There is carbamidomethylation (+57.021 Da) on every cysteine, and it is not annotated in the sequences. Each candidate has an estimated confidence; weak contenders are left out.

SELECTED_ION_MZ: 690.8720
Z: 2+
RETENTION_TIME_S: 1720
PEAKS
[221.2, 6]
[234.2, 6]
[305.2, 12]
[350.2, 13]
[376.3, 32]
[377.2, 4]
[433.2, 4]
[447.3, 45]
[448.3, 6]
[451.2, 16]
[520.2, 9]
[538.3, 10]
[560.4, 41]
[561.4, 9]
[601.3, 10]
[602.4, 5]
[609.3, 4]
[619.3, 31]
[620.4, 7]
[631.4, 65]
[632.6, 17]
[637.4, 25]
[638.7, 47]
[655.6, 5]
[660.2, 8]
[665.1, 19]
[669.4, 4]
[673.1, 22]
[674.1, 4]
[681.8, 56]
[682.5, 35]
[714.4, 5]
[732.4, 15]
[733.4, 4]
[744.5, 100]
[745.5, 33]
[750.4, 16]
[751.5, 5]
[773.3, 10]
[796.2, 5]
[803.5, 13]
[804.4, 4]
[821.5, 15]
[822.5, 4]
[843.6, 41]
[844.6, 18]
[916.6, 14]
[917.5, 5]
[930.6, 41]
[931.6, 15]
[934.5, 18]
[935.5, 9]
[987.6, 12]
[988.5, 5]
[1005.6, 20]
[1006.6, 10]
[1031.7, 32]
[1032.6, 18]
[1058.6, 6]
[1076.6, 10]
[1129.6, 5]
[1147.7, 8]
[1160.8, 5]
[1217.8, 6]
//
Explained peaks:
- 234.2: y2
- 305.2: y3
- 376.3: y4
- 447.3: y5
- 560.4: y6
- 631.4: y7
- 744.5: y8
- 843.6: y9
- 930.6: y10
- 1031.7: y11
- 1160.8: y12
- 1217.8: y13
- 221.2: b2
- 350.2: b3
- 451.2: b4
- 538.3: b5
- 637.4: b6
- 750.4: b7
- 821.5: b8
- 934.5: b9
- 1005.6: b10
- 1076.6: b11
- 1147.7: b12
- 433.2: b4-18
- 520.2: b5-18
- 619.3: b6-18
- 732.4: b7-18
- 803.5: b8-18
- 916.6: b9-18
- 987.6: b10-18
- 1058.6: b11-18
- 1129.6: b12-18
- 681.8: prec-18^2
- 377.2: y4+i
- 448.3: y5+i
- 561.4: y6+i
- 620.4: b6-18+i
- 632.6: y7+i
- 733.4: b7-18+i
- 745.5: y8+i
- 751.5: b7+i
- 804.4: b8-18+i
- 822.5: b8+i
- 844.6: y9+i
- 931.6: y10+i
- 935.5: b9+i
- 988.5: b10-18+i
- 1006.6: b10+i
- 1032.6: y11+i
Candidates: {"YGETSVLAIAAASK": "99%"}
Modifications: none; Intensity explained: 83%; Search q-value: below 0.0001; Species: Eubacterium limosum; Measured neutral mass: 1379.729 Da; Residues the ladder does not order: S13-K14

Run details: The sample is from Eubacterium limosum. Experimental condition: strain: ATCC 8486; material: cells; medium: defined medium with 50 mM proline betaine; treatment: growth substrate proline betaine. Peptides were generated by digestion with trypsin. Spectra were acquired on Orbitrap Fusion. Expect fragment mass errors of up to 0.5 m/z.